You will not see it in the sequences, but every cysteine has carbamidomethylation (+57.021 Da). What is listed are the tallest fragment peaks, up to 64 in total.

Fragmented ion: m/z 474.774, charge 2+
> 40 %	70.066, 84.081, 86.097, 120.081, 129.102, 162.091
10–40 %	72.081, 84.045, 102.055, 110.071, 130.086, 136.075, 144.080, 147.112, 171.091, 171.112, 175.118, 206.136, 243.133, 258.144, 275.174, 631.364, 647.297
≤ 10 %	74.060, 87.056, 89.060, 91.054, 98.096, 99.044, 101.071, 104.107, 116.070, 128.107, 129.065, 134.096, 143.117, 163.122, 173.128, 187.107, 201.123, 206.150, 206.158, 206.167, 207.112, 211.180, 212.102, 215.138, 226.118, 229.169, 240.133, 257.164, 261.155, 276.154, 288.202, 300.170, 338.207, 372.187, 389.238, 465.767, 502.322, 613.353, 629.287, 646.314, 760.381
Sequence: [Acetyl]-KFELELK
Match probability: 0.45
Also possible: K[Acetyl]FELELK (prob. 0.35); [Acetyl]-KFELLEK (prob. 0.10)
Precursor neutral mass: 947.533 Da
Fragment ions (best match):
  147.112 y1 +K
  389.238 y3 +EL
  502.322 y4 +L
  631.364 y5 +E
  171.112 b1 +[Acetyl]-K
  129.102 y1-H2O
  130.086 y1-NH3
  613.353 y5-H2O
  300.170 b2-H2O
  143.117 a1
  465.767 p-H2O²⁺
  84.045 immonium E-H2O
  84.081 immonium K-NH3
  86.097 immonium L/I
  102.055 immonium E
  120.081 immonium F

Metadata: The sample comes from Mus musculus. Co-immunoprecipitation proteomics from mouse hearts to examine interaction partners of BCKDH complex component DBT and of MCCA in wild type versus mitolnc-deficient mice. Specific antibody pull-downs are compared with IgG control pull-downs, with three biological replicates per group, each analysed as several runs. Experimental condition: treatment: anti-MCCA antibody pull-down. Protein digestion was performed with trypsin. Precursors were fragmented using HCD; instrument: Q Exactive.